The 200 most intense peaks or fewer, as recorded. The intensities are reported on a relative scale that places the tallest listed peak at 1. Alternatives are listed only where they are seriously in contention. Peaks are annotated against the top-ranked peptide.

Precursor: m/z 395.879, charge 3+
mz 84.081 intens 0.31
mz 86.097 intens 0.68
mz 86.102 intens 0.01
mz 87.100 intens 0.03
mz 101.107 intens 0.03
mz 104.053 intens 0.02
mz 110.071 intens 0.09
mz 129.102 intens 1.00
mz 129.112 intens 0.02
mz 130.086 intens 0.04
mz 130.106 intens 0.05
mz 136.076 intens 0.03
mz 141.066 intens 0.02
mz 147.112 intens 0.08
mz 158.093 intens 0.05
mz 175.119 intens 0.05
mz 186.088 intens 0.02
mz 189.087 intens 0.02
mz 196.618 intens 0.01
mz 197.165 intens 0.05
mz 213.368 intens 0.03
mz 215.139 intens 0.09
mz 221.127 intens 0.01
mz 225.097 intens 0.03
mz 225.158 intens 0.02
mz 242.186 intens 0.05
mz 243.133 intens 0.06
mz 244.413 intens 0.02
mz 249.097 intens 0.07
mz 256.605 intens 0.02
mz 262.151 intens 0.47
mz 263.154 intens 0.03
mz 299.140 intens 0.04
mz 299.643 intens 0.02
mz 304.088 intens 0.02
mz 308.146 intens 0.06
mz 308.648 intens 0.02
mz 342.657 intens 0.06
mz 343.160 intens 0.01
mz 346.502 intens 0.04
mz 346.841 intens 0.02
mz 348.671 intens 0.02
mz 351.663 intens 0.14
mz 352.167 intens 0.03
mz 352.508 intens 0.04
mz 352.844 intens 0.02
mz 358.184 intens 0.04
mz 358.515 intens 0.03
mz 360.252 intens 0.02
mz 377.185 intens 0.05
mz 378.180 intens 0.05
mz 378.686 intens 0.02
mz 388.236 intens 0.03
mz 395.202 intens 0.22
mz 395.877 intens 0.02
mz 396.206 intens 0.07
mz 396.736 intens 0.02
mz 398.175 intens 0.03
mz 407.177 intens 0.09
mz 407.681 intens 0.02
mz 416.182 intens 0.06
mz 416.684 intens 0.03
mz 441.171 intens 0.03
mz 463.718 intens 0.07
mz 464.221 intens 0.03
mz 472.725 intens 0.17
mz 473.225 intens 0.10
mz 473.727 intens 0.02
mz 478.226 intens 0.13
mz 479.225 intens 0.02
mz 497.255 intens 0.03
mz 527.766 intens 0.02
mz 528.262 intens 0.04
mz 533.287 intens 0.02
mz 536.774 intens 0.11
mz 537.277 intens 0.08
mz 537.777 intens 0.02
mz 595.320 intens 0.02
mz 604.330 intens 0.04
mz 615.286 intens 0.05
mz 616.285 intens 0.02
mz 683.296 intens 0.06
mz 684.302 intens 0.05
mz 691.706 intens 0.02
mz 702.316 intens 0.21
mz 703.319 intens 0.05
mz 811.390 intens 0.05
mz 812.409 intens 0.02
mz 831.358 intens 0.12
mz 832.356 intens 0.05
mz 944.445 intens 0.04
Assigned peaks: 84.08 imm(K-NH3), 86.10 imm(L/I), 87.10 imm(L/I) isotope, 101.11 imm(K), 110.07 imm(H), 158.09 y1-NH3, 175.12 y1, 215.14 int IE-CO, 225.10 int SH, 225.16 b2-NH3, 242.19 b2, 243.13 int IE, 262.15 y2, 263.15 y2 isotope, 299.14 y5-H2O^2+, 299.64 y5-H2O^2+ isotope, 308.15 y5^2+, 308.65 y5^2+ isotope, 342.66 y6-H2O^2+, 343.16 y6-H2O^2+ isotope, 351.66 y6^2+, 352.17 y6^2+ isotope, 358.18 y9^3+, 358.52 y9^3+ isotope, 395.88 precursor^3+, 407.18 y7-H2O^2+, 407.68 y7-H2O^2+ isotope, 416.18 y7^2+, 416.68 y7^2+ isotope, 441.17 int SHTD, 463.72 y8-H2O^2+, 464.22 y8-H2O^2+ isotope, 472.73 y8^2+, 473.23 y8^2+ isotope, 473.73 y8^2+ 2nd isotope, 478.23 y4, 479.23 y4 isotope, 497.26 b9-H2O^2+, 527.77 y9-H2O^2+, 528.26 y9-NH3^2+, 536.77 y9^2+, 537.28 y9^2+ isotope, 537.78 y9^2+ 2nd isotope, 615.29 y5, 616.29 y5 isotope, 702.32 y6, 703.32 y6 isotope, 831.36 y7, 832.36 y7 isotope, 944.45 y8
Best match: IKIESHTDSR
Confidence: 0.99
Mods: none
Formula: C49H84N16O18
Theoretical neutral mass: 1184.6149 Da
Share of listed intensity explained: 62%
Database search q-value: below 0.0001
Measured neutral mass: 1184.615 Da
Stretches of unproven order: T7-D8

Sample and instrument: Biological source: Maribacter sp. MAR_2009_72. Experimental condition: strain: MAR_2009_72 (DSM 29384); material: cells; medium: HaHa_100V with 0.3 g/L casamino acids; treatment: galactose; dose: 2 g/L; time: harvest at OD600 0.25. For digestion, trypsin was used. The mass spectrometer used was Q Exactive HF, with HCD as the fragmentation method.